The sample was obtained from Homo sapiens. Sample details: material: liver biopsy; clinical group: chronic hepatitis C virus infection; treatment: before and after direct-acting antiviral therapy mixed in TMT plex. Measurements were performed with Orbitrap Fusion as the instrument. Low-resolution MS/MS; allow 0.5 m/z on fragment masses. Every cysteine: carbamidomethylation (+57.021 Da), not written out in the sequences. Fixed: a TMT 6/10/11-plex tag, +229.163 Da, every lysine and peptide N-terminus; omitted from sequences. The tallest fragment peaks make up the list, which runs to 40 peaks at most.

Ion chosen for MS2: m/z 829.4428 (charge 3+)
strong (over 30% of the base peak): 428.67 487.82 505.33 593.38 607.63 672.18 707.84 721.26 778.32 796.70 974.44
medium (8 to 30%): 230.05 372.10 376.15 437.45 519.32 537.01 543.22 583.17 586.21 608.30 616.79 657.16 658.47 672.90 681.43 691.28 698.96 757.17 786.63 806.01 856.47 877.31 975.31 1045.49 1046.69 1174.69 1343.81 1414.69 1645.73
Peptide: KSS(+79.97)LTQEEAPVSWEK (60%); else KS(+79.97)SLTQEEAPVSWEK (35%)
Positional isomers that this scan does not fully resolve.
From protein: Putative Polycomb group protein ASXL2 (ASXL2, Q76L83)
Residues: 569-583
Taxon: Homo sapiens
Matched peaks (top candidate): 372.10 -> b3-H3PO4++ | 376.15 -> y1+ | 428.67 -> b4-H3PO4++ | 487.82 -> y6++ | 505.33 -> y2+ | 519.32 -> b5-H2O++ | 543.22 -> b6-H3PO4++ | 607.63 -> b7-H3PO4++ | 657.16 -> b7++ | 672.18 -> b8-H3PO4++ | 691.28 -> y3+ | 707.84 -> b9-H3PO4++ | 721.26 -> b8++ | 757.17 -> b9++ | 778.32 -> y4+ | 796.70 -> parent-H3PO4+++ | 806.01 -> b11-H3PO4++ | 856.47 -> b4-H3PO4+ | 877.31 -> y5+ | 974.44 -> y6+ | 975.31 -> y6+ iso1 | 1045.49 -> y7+ | 1414.69 -> b9-H3PO4+ | 1645.73 -> y12+